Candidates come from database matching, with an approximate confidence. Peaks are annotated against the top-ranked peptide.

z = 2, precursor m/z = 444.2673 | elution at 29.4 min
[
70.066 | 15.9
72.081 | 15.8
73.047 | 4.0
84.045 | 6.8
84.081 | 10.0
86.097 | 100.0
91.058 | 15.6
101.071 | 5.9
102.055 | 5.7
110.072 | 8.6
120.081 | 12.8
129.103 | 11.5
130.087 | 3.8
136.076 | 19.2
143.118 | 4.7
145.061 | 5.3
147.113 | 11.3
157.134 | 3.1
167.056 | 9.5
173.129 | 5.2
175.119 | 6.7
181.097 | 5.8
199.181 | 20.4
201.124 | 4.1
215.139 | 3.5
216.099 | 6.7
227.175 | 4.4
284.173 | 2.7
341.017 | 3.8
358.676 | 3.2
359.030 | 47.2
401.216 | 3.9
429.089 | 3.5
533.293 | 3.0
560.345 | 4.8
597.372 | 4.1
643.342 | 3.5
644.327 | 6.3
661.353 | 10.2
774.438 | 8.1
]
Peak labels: 147.11 = y1, 533.29 = y5, 661.35 = y6, 774.44 = y7, 227.18 = b2, 129.10 = y1-H2O, 130.09 = y1-NH3, 643.34 = y6-H2O, 644.33 = y6-NH3, 199.18 = a2, 84.05 = immonium E-H2O, 84.08 = immonium K-NH3, 86.10 = immonium L/I, 101.07 = immonium Q, 102.06 = immonium E
Best match: ILQESGLK, probability 50%; LIQESGLK, probability 50%
These differ only by I and L, which have the same mass.
Neutral mass: 886.520 Da

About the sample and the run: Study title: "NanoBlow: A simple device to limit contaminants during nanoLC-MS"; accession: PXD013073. Sample organism: Mus musculus. The sample: material: brain tryptic digest; dose: 100 ng peptide injected. Digest: trypsin. The mass spectrometer used was Q Exactive, with HCD as the fragmentation method.